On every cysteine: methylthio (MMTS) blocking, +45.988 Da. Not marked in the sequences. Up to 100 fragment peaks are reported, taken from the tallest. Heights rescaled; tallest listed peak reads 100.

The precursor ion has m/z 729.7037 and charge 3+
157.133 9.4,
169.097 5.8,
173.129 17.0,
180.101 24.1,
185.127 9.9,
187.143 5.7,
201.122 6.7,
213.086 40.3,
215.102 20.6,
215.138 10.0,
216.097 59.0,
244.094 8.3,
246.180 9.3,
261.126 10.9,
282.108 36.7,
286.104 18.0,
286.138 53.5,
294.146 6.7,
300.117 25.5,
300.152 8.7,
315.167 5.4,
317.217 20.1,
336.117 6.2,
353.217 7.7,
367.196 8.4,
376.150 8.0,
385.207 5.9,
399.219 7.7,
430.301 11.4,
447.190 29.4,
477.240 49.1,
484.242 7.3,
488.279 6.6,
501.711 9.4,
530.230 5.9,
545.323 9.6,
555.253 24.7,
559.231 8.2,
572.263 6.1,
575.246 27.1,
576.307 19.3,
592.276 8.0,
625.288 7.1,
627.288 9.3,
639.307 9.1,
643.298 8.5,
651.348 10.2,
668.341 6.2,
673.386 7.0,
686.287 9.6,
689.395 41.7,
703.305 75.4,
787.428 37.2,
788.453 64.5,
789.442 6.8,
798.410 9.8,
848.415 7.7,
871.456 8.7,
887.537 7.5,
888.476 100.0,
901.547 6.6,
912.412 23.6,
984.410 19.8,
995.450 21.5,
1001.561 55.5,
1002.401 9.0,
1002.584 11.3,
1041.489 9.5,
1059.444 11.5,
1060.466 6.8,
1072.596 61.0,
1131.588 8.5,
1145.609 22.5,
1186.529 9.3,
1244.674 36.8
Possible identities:
1) LM(ox)DAQQPDSIAITNQDLAVK [confident]
Modified residues: oxidation on M2
Mass error: +0.2 ppm
Matched intensity: 42%
Bonds covered: 14 of 19
Species: Saccharomyces cerevisiae
Interpreted peaks: [(246.180, "y2"), (317.217, "y3"), (430.301, "y4"), (545.323, "y5"), (673.386, "y6"), (787.428, "y7"), (888.476, "y8"), (1001.561, "y9"), (1072.596, "y10"), (261.126, "b2"), (376.150, "b3"), (447.190, "b4"), (575.246, "b5"), (703.305, "b6"), (1186.529, "b11"), (871.456, "y8-NH3"), (798.410, "y15-NH3^2"), (639.307, "b6-CH4SO"), (984.410, "b9-H2O"), (282.108, "int. PDS-H2O"), (300.117, "int. PDS"), (300.152, "int. DLA"), (484.242, "int. PDSIA")]
Likely co-fragmented peptide: VDALM(ox)DEINFM(ox)K (2+, m/z 729.34): b2 215.102, b3 286.138, y2 294.146, b4 399.219, y4 555.253, y5 668.341, y7 912.412, y8 1059.444

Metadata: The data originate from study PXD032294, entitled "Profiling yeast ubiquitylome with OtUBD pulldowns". This sample is of Saccharomyces cerevisiae origin. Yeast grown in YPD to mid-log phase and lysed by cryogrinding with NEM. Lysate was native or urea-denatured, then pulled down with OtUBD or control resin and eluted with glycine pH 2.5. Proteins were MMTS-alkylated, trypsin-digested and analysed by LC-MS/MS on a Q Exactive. Sample details: material: whole cell lysate, affinity pulldown eluate; medium: YPD; time: mid-exponential phase. Protease used: trypsin. What were the spectra measured on? Q Exactive.